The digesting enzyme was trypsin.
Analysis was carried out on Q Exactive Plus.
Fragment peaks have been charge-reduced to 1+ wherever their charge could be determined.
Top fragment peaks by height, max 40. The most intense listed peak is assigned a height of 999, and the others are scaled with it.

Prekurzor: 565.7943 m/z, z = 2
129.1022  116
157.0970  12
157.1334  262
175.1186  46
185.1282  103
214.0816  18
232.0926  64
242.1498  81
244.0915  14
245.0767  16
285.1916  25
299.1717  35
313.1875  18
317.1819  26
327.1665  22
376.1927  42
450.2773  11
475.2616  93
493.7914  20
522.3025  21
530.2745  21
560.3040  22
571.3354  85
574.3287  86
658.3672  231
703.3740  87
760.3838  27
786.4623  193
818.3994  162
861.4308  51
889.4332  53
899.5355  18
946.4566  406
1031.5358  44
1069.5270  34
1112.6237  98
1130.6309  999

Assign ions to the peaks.
y(1) +R at 175.12 | y(3) +NS at 376.19 | y(4) +V at 475.26 | y(5) +V at 574.33 | y(6) +E at 703.37 | y(7) +D at 818.40 | y(8) +A at 889.43 | y(9) +G at 946.46 | y(10)++ +L at 530.27 | b(2) +AL at 185.13 | b(3) +G at 242.15 | b(4) +A at 313.19 | a(2) at 157.13 | a(4) at 285.19 | internal GAD at 244.09

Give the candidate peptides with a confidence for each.
ALGADEVVNSR
Match probability: 0.99
Could also be: -